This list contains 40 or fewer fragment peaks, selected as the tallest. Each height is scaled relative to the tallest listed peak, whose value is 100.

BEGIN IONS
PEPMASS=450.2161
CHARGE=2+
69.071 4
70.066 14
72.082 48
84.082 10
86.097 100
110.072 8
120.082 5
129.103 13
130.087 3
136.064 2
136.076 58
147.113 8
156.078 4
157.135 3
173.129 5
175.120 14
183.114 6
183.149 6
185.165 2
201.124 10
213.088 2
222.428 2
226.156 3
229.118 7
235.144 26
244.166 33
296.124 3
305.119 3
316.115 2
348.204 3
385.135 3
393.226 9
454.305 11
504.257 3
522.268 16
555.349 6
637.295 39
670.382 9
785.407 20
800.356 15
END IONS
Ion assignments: 175.120 = y1+; 393.226 = y3+; 522.268 = y4+; 637.295 = y5+; 800.356 = y6+; 504.257 = y4-H2O+; 235.144 = a2+; 316.115 = internal DEA; 72.082 = immonium V; 120.082 = immonium F; 136.076 = immonium Y
Potential peptides:
1. VYDEAFR - firm, 98%
Elemental formula: C41H58N10O13; Error: -0.9 ppm; Intensity explained: 44%; Cleavages seen: 5 of 6; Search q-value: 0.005; Residues whose order the peaks leave open: A5-F6

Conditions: The sample material stems from Sordaria macrospora. The proteins were cleaved with trypsin. MS used: Q Exactive HF. Fragment peaks have been charge-reduced to 1+ wherever their charge could be determined.